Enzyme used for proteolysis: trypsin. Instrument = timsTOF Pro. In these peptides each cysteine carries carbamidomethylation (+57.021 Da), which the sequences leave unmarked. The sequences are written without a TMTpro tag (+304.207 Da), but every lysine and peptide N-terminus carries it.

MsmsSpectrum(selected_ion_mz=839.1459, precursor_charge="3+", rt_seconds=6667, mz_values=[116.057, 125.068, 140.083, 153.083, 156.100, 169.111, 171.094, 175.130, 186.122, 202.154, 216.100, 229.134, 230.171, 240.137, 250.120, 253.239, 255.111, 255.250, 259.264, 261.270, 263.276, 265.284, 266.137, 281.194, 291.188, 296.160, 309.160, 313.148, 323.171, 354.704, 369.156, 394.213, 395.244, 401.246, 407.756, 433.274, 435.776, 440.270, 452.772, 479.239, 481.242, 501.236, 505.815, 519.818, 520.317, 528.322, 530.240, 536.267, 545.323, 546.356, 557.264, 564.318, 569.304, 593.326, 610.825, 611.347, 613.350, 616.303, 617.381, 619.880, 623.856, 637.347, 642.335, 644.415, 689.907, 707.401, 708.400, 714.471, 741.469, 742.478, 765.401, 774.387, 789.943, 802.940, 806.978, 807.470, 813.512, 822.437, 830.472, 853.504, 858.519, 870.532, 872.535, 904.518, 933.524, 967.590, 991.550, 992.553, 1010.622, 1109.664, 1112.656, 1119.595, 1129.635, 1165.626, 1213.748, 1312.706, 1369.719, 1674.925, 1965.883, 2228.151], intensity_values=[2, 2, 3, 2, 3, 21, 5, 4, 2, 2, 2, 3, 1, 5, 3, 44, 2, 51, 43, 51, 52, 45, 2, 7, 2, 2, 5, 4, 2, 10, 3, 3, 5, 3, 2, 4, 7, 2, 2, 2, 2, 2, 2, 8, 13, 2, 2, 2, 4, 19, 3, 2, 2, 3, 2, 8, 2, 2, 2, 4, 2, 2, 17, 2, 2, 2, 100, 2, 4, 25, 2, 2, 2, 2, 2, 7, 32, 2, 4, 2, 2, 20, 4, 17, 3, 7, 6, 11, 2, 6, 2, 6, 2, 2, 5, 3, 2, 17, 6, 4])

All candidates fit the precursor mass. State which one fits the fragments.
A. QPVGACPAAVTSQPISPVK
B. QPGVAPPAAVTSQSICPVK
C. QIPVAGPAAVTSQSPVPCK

Option C, QIPVAGPAAVTSQSPVPCK.

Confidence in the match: 99%
Matched peaks: 313.148 -> int QSP, 354.704 -> y3++, 433.274 -> b1, 452.772 -> y5++, 546.356 -> b2, 611.347 -> y2, 708.400 -> y3, 742.478 -> b4, 807.470 -> y4, 813.512 -> b5, 853.504 -> b6-NH3, 870.532 -> b6, 904.518 -> y5, 967.590 -> b7, 991.550 -> y6, 1109.664 -> b9, 1119.595 -> y7